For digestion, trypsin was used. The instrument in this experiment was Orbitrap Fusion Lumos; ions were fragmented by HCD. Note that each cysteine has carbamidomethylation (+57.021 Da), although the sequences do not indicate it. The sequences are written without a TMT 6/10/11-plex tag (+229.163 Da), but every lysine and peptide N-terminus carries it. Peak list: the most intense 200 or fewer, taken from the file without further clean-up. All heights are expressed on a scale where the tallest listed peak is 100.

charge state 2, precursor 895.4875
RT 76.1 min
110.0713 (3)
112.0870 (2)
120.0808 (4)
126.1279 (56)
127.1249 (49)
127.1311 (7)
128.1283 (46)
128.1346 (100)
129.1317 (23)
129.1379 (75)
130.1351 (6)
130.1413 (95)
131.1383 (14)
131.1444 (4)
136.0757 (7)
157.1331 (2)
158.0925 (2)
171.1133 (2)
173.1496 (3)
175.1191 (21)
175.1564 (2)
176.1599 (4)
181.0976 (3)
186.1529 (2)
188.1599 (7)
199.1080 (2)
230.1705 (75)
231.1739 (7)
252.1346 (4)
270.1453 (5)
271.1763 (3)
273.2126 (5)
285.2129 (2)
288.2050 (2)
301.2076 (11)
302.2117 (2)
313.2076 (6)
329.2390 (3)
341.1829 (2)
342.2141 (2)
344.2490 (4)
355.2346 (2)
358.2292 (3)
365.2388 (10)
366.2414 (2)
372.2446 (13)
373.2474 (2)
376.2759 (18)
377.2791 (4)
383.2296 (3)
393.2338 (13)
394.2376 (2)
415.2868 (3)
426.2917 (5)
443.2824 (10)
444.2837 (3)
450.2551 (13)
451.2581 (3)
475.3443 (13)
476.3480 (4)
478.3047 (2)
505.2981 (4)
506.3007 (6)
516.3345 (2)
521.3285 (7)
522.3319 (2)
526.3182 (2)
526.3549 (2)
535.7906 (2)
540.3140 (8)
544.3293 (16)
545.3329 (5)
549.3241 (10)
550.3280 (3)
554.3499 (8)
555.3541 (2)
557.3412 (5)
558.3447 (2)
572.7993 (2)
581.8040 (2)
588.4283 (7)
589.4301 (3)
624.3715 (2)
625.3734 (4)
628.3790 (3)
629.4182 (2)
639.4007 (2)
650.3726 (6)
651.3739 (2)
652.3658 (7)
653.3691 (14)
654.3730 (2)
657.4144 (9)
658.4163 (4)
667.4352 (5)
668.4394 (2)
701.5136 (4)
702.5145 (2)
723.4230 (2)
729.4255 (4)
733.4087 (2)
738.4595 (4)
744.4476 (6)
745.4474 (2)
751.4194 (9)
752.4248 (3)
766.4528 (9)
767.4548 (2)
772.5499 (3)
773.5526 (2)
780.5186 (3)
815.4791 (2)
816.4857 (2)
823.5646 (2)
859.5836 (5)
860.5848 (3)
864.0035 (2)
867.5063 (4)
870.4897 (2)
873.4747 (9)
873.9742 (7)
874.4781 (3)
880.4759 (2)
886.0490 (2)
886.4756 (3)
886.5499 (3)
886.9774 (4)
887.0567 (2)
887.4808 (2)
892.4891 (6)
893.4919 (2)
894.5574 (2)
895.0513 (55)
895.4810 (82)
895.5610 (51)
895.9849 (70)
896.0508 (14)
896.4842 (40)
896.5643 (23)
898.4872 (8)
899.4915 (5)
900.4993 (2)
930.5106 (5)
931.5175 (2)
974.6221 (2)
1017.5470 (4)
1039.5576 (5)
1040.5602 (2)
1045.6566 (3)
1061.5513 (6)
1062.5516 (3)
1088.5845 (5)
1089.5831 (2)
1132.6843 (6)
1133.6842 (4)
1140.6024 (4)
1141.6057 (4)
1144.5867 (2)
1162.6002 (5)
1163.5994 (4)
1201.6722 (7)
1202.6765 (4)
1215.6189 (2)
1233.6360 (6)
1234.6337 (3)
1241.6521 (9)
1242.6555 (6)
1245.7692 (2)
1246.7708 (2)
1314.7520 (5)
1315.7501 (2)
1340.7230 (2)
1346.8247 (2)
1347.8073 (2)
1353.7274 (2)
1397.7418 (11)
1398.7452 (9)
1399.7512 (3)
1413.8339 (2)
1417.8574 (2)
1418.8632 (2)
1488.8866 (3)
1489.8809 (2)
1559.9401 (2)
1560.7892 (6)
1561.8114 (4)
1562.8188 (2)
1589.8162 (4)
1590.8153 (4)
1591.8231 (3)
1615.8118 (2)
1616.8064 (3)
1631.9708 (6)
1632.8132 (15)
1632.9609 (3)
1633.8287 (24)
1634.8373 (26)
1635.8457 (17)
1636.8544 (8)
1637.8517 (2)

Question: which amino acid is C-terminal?
R = arginine.

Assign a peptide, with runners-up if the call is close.
YGVTTFYTAPTAIR
Estimated confidence: high, 99%

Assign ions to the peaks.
[(128.1346, "reporter"), (130.1413, "reporter"), (895.4810, "prec++"), (129.1379, "reporter"), (230.1705, "cleaved tag"), (895.9849, "prec++ iso1"), (126.1279, "reporter"), (127.1249, "reporter"), (128.1283, "reporter"), (896.4842, "prec++ iso2"), (129.1317, "reporter"), (175.1191, "y1+"), (131.1383, "reporter"), (450.2551, "b2+"), (393.2338, "b1+"), (1397.7418, "y13+"), (549.3241, "b3+"), (365.2388, "a1+"), (1241.6521, "y11+"), (1398.7452, "y13+ iso1"), (751.4194, "b5+"), (898.4872, "b6+"), (540.3140, "y5-NH3+"), (521.3285, "a3+"), (231.1739, "cleaved tag iso1"), (136.0757, "imm(Y)"), (127.1311, "reporter"), (130.1351, "reporter"), (1233.6360, "b9+"), (650.3726, "b4+"), (1242.6555, "y11+ iso1"), (892.4891, "y8+"), (1061.5513, "b7+"), (899.4915, "b6+ iso1"), (557.3412, "y5+"), (1162.6002, "b8+"), (270.1453, "int TAP"), (1039.5576, "y9+"), (1140.6024, "y10+"), (120.0808, "imm(F)"), (1163.5994, "b8+ iso1"), (729.4255, "y7+"), (886.9774, "prec-NH3++"), (1141.6057, "y10+ iso1"), (252.1346, "int TAP-H2O"), (131.1444, "reporter"), (1234.6337, "b9+ iso1"), (1399.7512, "y13+ iso2"), (628.3790, "y6+"), (752.4248, "b5+ iso1"), (886.4756, "prec-H2O++"), (1062.5516, "b7+ iso1"), (550.3280, "b3+ iso1"), (271.1763, "y2-NH3+"), (451.2581, "b2+ iso1"), (383.2296, "int PTAI"), (1340.7230, "y12+"), (158.0925, "y1-NH3+"), (342.2141, "y3-NH3+"), (558.3447, "y5+ iso1"), (1040.5602, "y9+ iso1"), (112.0870, "imm(R-NH3)"), (1144.5867, "b8-H2O+"), (522.3319, "a3+ iso1"), (733.4087, "b5-H2O+"), (366.2414, "a1+ iso1"), (880.4759, "b6-H2O+"), (651.3739, "b4+ iso1"), (870.4897, "a6+"), (1215.6189, "b9-H2O+"), (887.4808, "prec-NH3++ iso1"), (394.2376, "b1+ iso1"), (893.4919, "y8+ iso1"), (723.4230, "a5+"), (341.1829, "int APTA"), (900.4993, "b6+ iso2"), (288.2050, "y2+")]

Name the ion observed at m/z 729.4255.
m/z 729.4255 is labelled y7+, which refers to the last 7 residues (TAPTAIR), charge 1+.

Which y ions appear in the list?
y1, y2, y5, y6, y7, y8, y9, y10, y11, y12 and y13.

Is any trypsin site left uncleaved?
Missed sites: 0.

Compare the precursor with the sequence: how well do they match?
theoretical_mz=895.4879; error=-0.5 ppm.